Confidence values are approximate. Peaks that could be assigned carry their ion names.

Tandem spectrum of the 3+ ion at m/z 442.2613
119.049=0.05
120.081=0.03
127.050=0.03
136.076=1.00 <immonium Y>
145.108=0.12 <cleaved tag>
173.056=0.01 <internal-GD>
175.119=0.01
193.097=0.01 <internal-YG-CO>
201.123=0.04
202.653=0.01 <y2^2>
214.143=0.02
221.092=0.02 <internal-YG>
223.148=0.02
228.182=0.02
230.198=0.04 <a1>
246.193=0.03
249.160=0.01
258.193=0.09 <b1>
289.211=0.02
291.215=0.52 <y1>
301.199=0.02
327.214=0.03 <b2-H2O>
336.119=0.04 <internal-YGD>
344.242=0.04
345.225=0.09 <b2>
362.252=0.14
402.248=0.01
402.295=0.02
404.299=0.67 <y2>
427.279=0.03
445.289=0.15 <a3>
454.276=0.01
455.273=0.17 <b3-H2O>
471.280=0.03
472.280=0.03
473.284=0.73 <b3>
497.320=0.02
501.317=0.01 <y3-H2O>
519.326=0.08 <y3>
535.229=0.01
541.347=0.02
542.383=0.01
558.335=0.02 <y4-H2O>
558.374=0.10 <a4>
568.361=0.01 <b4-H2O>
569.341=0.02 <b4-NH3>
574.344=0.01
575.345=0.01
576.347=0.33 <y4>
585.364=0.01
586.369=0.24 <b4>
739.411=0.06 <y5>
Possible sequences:
#1 [iTRAQ4plex]-ISQLYGDLK[iTRAQ4plex] | 0.99
Modifications: an iTRAQ 4-plex tag on the N-terminus and an iTRAQ 4-plex tag on K9 | Chemical formula: C55[13C]6H101N13[15N]2O17 | Mass error: -1.6 ppm | Backbone bonds with an ion: 8 of 8 | From protein: Succinate dehydrogenase [ubiquinone] flavoprotein subunit, mitochondrial (Sdha, Q8K2B3) | Neutral mass: 1323.762 Da | Residues whose order the peaks leave open: none

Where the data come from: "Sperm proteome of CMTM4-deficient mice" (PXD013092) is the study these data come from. organism=Mus musculus. Sample details: material: sperm; itraq mix: Cmtm4 knockout and wild type. enzyme=trypsin. Note that the instrument was Q Exactive.